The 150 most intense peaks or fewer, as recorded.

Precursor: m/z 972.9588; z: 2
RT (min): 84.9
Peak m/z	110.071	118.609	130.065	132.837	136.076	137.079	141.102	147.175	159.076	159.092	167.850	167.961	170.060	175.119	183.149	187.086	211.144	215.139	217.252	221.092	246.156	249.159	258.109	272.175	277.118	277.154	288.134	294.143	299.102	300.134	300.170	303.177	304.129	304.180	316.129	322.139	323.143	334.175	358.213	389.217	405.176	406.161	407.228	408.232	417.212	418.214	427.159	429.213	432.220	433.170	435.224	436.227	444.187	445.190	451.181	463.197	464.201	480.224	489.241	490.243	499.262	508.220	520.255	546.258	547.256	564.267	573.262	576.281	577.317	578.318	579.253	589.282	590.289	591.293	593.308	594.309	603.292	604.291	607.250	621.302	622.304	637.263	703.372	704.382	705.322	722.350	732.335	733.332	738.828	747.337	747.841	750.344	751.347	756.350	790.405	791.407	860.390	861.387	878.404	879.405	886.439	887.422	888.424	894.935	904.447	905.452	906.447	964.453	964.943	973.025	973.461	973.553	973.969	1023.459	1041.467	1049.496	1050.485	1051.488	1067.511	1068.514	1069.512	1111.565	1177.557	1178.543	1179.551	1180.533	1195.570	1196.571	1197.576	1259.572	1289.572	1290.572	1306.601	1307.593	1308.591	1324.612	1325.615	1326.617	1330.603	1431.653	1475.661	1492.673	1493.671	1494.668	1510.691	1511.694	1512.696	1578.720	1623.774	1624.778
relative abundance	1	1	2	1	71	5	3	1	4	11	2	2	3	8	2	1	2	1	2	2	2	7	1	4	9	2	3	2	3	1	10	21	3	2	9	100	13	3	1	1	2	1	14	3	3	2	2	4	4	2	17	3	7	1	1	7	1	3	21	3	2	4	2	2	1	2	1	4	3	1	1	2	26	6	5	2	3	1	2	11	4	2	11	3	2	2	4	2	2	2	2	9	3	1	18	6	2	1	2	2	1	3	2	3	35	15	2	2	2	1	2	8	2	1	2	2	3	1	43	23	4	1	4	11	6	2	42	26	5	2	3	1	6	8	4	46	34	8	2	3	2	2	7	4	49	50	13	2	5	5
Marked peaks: 175.119 is y1, 246.156 is y2, 303.177 is y3, 432.220 is y4, 489.241 is y5, 590.289 is y6, 703.372 is y7, 790.405 is y8, 904.447 is y9, 1067.511 is y10, 1195.570 is y11, 1324.612 is y12, 1510.691 is y13, 1623.774 is y14, 159.076 is b2, 322.139 is b3, 435.224 is b4, 621.302 is b5, 750.344 is b6, 878.404 is b7, 1041.467 is b8, 573.262 is y6-NH3, 886.439 is y9-H2O, 887.422 is y9-NH3, 1049.496 is y10-H2O, 1050.485 is y10-NH3, 1177.557 is y11-H2O, 1178.543 is y11-NH3, 589.282 is y11-H2O 2+, 1306.601 is y12-H2O, 1307.593 is y12-NH3, 1492.673 is y13-H2O, 1493.671 is y13-NH3, 747.337 is y13-NH3 2+, 304.129 is b3-H2O, 417.212 is b4-H2O, 603.292 is b5-H2O, 732.335 is b6-H2O, 860.390 is b7-H2O, 1023.459 is b8-H2O, 294.143 is a3, 407.228 is a4, 593.308 is a5, 722.350 is a6, 964.453 is prec-NH3 2+, 215.139 is internal-LT, 221.092 is internal-GY, 249.159 is internal-YI-CO, 258.109 is internal-EQ, 272.175 is internal-IW-CO, 277.154 is internal-YI, 288.134 is internal-WE-CO, 300.170 is internal-IW, 316.129 is internal-WE, 334.175 is internal-GYI, 429.213 is internal-IWE, 444.187 is internal-WEQ, 520.255 is internal-GYIW, 607.250 is internal-WEQY, 136.076 is Imm-Y, 159.092 is Imm-W, 137.079 is Imm-Y M+1, 304.180 is y3 M+1, 323.143 is b3 M+1, 408.232 is a4 M+1, 418.214 is b4-H2O M+1, 436.227 is b4 M+1, 445.190 is internal-WEQ M+1, 490.243 is y5 M+1, 591.293 is y6 M+1, 594.309 is a5 M+1, 604.291 is b5-H2O M+1, 622.304 is b5 M+1, 704.382 is y7 M+1, 733.332 is b6-H2O M+1, 747.841 is y13-NH3 2+ M+1, 751.347 is b6 M+1, 791.407 is y8 M+1, 861.387 is b7-H2O M+1, 879.405 is b7 M+1, 888.424 is y9-NH3 M+1, 905.452 is y9 M+1, 906.447 is y9 M+2, 1051.488 is y10-NH3 M+1, 1068.514 is y10 M+1, 1069.512 is y10 M+2, 1179.551 is y11-NH3 M+1, 1196.571 is y11 M+1, 1197.576 is y11 M+2, 1308.591 is y12-NH3 M+1, 1325.615 is y12 M+1, 1326.617 is y12 M+2, 1494.668 is y13-NH3 M+1, 1511.694 is y13 M+1, 1512.696 is y13 M+2, 1624.778 is y14 M+1
Putative peptide: TGYIWEQYNSLTGEGAR, almost certain, 99%
Modified residues: none
Error: +0.9 ppm
Explained intensity: 89%
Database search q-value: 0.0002
Protein's organism: Phaffia rhodozyma
Neutral mass: 1943.903 Da
Stretches of unproven order: T1-G2

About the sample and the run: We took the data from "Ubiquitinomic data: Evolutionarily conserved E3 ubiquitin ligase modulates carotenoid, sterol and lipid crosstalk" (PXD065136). The specimen is from Phaffia rhodozyma. The sample: strain: CBS 6938; material: cells; time: 12 h culture; extract: K-ε-GG ubiquitin remnant peptide enrichment. Enzyme used for proteolysis: trypsin. Instrument: Q Exactive HF-X, HCD.